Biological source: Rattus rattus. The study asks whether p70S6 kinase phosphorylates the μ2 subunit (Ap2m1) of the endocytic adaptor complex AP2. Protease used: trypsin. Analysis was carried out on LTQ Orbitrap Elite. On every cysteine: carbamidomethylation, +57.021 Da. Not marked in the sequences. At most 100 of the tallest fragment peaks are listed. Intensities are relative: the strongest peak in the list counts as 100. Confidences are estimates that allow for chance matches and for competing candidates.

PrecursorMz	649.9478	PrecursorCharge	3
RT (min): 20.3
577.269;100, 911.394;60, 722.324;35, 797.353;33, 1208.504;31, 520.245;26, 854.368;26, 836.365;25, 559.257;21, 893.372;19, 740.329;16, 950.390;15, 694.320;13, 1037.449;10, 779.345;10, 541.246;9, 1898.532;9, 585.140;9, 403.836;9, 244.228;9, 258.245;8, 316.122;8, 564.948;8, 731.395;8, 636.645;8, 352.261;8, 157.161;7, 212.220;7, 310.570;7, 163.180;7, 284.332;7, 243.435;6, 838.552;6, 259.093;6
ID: RGGSGGSYGGGGSGGGYGGGSGSR
Posterior probability: 0.99
Modifications: none
Molecular formula: C75H114N30O32
Error: +0.0 ppm
Matched intensity: 74%
Backbone bonds with an ion: 12 of 23
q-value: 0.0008
Neutral mass: 1946.822 Da
Specificity: one end was not made by the enzyme
Residues whose order the peaks leave open: R1-S7, G19-R24
Labelled peaks:
m/z 520.245: y6
m/z 541.246: b7-H2O
m/z 559.257: b7
m/z 577.269: y7
m/z 722.324: b8
m/z 740.329: y8
m/z 779.345: b9
m/z 797.353: y9
m/z 836.365: b10
m/z 854.368: y10
m/z 893.372: b11
m/z 911.394: y11
m/z 950.390: b12
m/z 1037.449: b13
m/z 1208.504: b16